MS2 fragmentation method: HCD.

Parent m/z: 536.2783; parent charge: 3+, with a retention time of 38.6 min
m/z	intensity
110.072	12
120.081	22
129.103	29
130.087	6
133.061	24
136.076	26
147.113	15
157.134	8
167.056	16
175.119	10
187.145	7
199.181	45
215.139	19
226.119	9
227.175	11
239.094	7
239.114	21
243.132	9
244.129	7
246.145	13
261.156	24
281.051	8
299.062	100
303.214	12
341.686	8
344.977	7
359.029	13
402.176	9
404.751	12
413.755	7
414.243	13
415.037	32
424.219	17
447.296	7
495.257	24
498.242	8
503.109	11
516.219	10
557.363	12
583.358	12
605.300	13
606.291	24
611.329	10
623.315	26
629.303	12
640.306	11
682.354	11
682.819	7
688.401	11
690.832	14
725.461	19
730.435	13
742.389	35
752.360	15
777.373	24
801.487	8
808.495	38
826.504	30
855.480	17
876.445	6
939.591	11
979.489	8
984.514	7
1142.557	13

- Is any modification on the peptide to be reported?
  The answer is no.

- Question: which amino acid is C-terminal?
  Lysine (K)

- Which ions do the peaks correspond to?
  147.113: y1 +K | 261.156: y2 +N | 424.219: y3 +Y | 495.257: y4 +A | 623.315: y5 +Q | 752.360: y6 +E | 979.489: y8 +NL | 1142.557: y9 +Y | 640.306: y10++ +H | 690.832: y11++ +T | 227.175: b2 +LI | 742.389: b6 | 855.480: b7 +L | 984.514: b8 +E | 129.103: y1-H2O | 130.087: y1-NH3 | 244.129: y2-NH3 | 606.291: y5-NH3 | 199.181: a2 | 402.176: int. THY | 516.219: int. THYN | 110.072: imm(H) | 136.076: imm(Y)

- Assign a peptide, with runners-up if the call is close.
  #1 LITHYNLEQAYNK (0.99)

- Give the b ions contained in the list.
  b2, b6, b7 and b8.

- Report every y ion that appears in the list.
  y1, y2, y3, y4, y5, y6, y8, y9, y10 and y11.